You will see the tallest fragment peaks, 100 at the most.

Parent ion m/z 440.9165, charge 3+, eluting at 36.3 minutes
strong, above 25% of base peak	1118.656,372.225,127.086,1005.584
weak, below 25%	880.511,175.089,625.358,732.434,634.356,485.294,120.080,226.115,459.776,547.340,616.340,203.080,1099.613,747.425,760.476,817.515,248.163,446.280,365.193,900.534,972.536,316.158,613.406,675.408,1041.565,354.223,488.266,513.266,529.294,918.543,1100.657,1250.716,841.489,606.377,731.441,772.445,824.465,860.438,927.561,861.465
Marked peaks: 1118.656 (y10), 372.225 (y3), 1005.584 (y9), 175.089 (a2), 625.358 (y11++), 120.080 (immonium F), 459.776 (y8++), 616.340 (y11-H2O++), 760.476 (y6), 446.280 (GFKI internal), 900.534 (y8-H2O), 613.406 (y5), 918.543 (y8), 1100.657 (y10-H2O)
Candidate: AMLSTGFKIPQK (0.99)
Mass error: +0.4 ppm | Explained intensity: 57% | Backbone bonds with an ion: 7 of 11 | From protein: Carbamoyl-phosphate synthase [ammonia], mitochondrial (Cps1, Q8C196) | Taxon: Mus musculus | Observed mass: 1319.728 Da | Order taken from the database: T5-G6, K8-I9, P10-K12

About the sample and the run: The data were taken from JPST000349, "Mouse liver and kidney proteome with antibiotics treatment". The sample comes from Mus musculus. Conditions of this sample: material: liver. Enzyme used for proteolysis: trypsin. Mass spectrometer used: TripleTOF 5600.